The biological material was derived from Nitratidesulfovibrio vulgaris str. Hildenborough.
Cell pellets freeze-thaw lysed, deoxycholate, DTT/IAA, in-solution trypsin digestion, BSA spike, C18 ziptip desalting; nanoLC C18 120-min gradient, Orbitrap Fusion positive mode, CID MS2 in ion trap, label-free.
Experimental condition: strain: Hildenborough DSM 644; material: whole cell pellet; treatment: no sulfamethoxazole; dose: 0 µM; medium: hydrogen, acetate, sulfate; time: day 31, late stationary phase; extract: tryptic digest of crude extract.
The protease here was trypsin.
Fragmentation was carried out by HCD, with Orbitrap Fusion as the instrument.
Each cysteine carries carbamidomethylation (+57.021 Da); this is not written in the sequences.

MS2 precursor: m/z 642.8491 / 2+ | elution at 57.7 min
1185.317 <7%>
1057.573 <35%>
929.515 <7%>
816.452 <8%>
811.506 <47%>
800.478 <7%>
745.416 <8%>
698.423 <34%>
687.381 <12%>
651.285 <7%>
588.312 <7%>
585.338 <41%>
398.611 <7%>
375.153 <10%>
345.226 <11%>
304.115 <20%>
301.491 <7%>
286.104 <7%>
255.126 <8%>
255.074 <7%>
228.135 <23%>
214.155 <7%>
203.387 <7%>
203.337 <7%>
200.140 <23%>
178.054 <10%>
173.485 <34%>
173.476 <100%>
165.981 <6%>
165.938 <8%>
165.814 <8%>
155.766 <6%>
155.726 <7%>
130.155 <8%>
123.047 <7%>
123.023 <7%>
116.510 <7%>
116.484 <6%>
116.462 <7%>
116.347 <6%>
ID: NLGAEIVQDGLR
How sure: 0.99
Modifications: none
Molecular formula: C54H93N17O19
Theoretical neutral mass: 1283.6834 Da
Explained intensity: 20%
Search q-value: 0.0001
Peak labels:
1185.317 <7%> <?>
1057.573 <35%> <y10>
929.515 <7%> <y8>
816.452 <8%> <?>
811.506 <47%> <?>
800.478 <7%> <?>
745.416 <8%> <?>
698.423 <34%> <?>
687.381 <12%> <y6>
651.285 <7%> <?>
588.312 <7%> <y5>
585.338 <41%> <?>
398.611 <7%> <?>
375.153 <10%> <?>
345.226 <11%> <y3>
304.115 <20%> <?>
301.491 <7%> <?>
286.104 <7%> <?>
255.126 <8%> <?>
255.074 <7%> <?>
228.135 <23%> <b2>
214.155 <7%> <?>
203.387 <7%> <?>
203.337 <7%> <?>
200.140 <23%> <a2>
178.054 <10%> <?>
173.485 <34%> <?>
173.476 <100%> <?>
165.981 <6%> <?>
165.938 <8%> <?>
165.814 <8%> <?>
155.766 <6%> <?>
155.726 <7%> <?>
130.155 <8%> <?>
123.047 <7%> <?>
123.023 <7%> <?>
116.510 <7%> <?>
116.484 <6%> <?>
116.462 <7%> <?>
116.347 <6%> <?>
Further peaks fit a co-eluting peptide: TSDAVLLGAVGGPK (2+), giving 304.115 -> b3 | 375.153 -> b4 | 585.338 -> y7 | 698.423 -> y8 | 811.506 -> y9